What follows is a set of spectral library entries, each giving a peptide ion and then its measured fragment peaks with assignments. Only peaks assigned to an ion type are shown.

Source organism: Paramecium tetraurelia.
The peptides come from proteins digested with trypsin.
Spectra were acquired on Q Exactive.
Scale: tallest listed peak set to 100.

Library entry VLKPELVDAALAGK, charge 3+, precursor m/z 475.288
129.103 100 <y1-H2O>
645.356 71 <y7>
275.172 50 <y3>
204.135 37 <y2>
680.432 36 <b6>
258.109 30 <internal-DAA>
459.293 29 <y5>
468.284 28 <internal-LKPE>
530.331 27 <y6>
340.188 27 <internal-PEL>
388.256 23 <y4>
147.113 21 <y1>
567.351 16 <b5>
744.423 15 <y8>
1083.595 15 <y11>
Probability: 99%

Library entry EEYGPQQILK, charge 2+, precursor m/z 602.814
136.076 100 <Imm-Y>
783.472 66 <y7>
726.450 42 <y6>
363.729 35 <y6^2+>
231.098 31 <a2>
946.534 29 <y8>
147.111 26 <y1>
354.178 20 <internal-PQQ>
241.084 19 <b2-H2O>
226.119 15 <internal-PQ>
501.339 12 <y4>
467.261 12 <internal-PQQI>
411.199 10 <internal-GPQQ>
102.056 10 <a1>
629.397 8 <y5>
373.283 8 <y3>
473.769 8 <y8^2+>
404.145 8 <b3-H2O>
283.142 8 <internal-GPQ>
612.371 7 <y5-NH3>
392.239 7 <y7^2+>
484.314 6 <y4-NH3>
446.204 5 <internal-YGPQ>
580.346 4 <internal-PQQIL>
Probability: 99%